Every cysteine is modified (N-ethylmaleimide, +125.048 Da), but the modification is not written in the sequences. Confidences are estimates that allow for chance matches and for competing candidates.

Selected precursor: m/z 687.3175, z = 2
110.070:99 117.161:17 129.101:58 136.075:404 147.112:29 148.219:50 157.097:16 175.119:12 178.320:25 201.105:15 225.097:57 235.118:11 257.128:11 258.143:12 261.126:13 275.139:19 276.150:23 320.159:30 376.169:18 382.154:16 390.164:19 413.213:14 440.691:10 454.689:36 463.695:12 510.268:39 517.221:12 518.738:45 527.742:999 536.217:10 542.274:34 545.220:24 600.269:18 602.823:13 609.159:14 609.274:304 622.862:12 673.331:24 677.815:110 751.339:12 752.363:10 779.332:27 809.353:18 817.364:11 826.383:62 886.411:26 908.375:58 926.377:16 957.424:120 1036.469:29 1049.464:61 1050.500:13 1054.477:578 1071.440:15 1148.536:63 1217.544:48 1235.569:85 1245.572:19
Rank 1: GVYPMH(ox)YPHEK [almost certain]
Modified residues: oxidation on H6
Chemical formula: C63H88N16O17S
Monoisotopic mass: 1372.6234 Da
Explained intensity: 77%
Identified fragments:
110.070 99 imm(H)
117.161 17 unknown
129.101 58 a2
136.075 404 imm(Y)
147.112 29 y1
148.219 50 unknown
157.097 16 b2
175.119 12 unknown
178.320 25 unknown
201.105 15 unknown
225.097 57 unknown
235.118 11 int PH
257.128 11 unknown
258.143 12 y2-18
261.126 13 int YP
275.139 19 unknown
276.150 23 unknown
320.159 30 b3
376.169 18 unknown
382.154 16 int PMH(ox)
390.164 19 unknown
413.213 14 y3
440.691 10 unknown
454.689 36 unknown
463.695 12 unknown
510.268 39 y4
517.221 12 unknown
518.738 45 y8-18^2+
527.742 999 y8^2+
536.217 10 unknown
542.274 34 unknown
545.220 24 int YPMH(ox)
600.269 18 y9-18^2+
602.823 13 unknown
609.159 14 unknown
609.274 304 y9^2+
622.862 12 unknown
673.331 24 y5
677.815 110 unknown
751.339 12 unknown
752.363 10 unknown
779.332 27 int PMH(ox)YPH
809.353 18 y6-17
817.364 11 unknown
826.383 62 y6
886.411 26 unknown
908.375 58 unknown
926.377 16 unknown
957.424 120 y7
1036.469 29 y8-18
1049.464 61 unknown
1050.500 13 unknown
1054.477 578 y8
1071.440 15 unknown
1148.536 63 unknown
1217.544 48 y9
1235.569 85 unknown
1245.572 19 unknown

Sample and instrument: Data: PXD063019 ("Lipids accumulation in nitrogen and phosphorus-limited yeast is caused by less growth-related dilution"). Organisms in this study: Yarrowia lipolytica and Rhodotorula toruloides. Cryomilled cells lysed in SDS, reduced, NEM-alkylated, methanol-chloroform precipitated, UPS2 spiked, LysC/trypsin digested, medium-pH reverse-phase fractionated into 24 fractions; label-free DDA on nLC-1200 with Orbitrap Fusion Lumos, 90-min gradient. Digested with trypsin. Fragmentation: HCD.